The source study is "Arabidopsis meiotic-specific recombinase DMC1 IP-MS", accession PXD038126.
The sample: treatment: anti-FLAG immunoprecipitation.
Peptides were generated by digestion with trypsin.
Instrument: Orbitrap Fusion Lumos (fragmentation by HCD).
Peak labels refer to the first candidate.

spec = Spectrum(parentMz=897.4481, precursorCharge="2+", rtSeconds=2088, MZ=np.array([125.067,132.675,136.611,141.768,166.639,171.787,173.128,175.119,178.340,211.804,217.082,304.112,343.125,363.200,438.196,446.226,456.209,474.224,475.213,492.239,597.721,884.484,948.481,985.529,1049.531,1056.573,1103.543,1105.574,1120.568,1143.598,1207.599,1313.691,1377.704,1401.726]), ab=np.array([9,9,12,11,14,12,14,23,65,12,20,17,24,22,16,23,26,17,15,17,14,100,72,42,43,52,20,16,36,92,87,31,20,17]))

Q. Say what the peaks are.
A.
mz,ion
175.119,y1 +R
363.200,y3 +ST
492.239,y4 +E
948.481,y8
1049.531,y9 +T
1120.568,y10 +A
1207.599,y11 +S
1377.704,y13 +GL
474.224,b5
475.213,y4-17
884.484,y8-64
985.529,y9-64
1056.573,y10-64
1103.543,y10-17
1143.598,y11-64
456.209,b5-18
173.128,a2
446.226,a5
217.082,internal SE
304.112,internal SES

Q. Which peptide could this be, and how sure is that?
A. ISESGLSATPM(ox)VLESTR
Match confidence: confident, 99%

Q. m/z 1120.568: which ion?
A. m/z 1120.568 corresponds to y10, i.e. the last 10 residues (ATPMVLESTR), charge 1+.

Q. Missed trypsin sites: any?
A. Missed cleavages: none.